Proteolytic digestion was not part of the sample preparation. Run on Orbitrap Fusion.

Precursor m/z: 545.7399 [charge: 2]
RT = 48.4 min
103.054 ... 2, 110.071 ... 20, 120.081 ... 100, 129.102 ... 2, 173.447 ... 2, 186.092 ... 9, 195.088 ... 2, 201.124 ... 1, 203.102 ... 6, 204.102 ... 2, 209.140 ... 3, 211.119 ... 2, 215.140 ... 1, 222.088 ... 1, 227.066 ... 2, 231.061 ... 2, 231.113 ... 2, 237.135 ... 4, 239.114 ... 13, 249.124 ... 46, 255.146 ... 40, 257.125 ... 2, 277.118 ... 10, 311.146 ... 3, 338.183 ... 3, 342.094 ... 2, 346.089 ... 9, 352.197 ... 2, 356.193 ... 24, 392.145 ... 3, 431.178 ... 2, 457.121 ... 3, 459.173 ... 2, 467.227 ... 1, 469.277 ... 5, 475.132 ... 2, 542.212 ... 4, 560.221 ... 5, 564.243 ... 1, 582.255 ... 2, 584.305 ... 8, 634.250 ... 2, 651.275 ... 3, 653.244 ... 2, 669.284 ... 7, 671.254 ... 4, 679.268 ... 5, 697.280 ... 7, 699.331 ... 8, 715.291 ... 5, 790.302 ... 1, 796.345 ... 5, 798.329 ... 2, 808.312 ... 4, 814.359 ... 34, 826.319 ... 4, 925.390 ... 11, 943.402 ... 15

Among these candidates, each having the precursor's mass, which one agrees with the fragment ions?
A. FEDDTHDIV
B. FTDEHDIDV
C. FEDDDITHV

C, FEDDDITHV. Matches among the b and y ions: 6 for A, 2 for B and 9 for C.

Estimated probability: 99%
Fragment matches: {"y2+": 255.146, "y3+": 356.193, "y4+": 469.277, "y5+": 584.305, "y6+": 699.331, "y7+": 814.359, "y8+": 943.402, "b2+": 277.118, "b3+": 392.145, "y2-H2O+": 237.135, "y3-H2O+": 338.183, "y7-H2O+": 796.345, "y8-H2O+": 925.390, "a2+": 249.124, "TH-CO internal": 211.119, "IT internal": 215.140, "DD internal": 231.061, "TH internal": 239.114, "DDD internal": 346.089, "ITH internal": 352.197, "DDDI internal": 459.173, "DITH internal": 467.227, "EDDD internal": 475.132, "Imm-H": 110.071, "Imm-F": 120.081}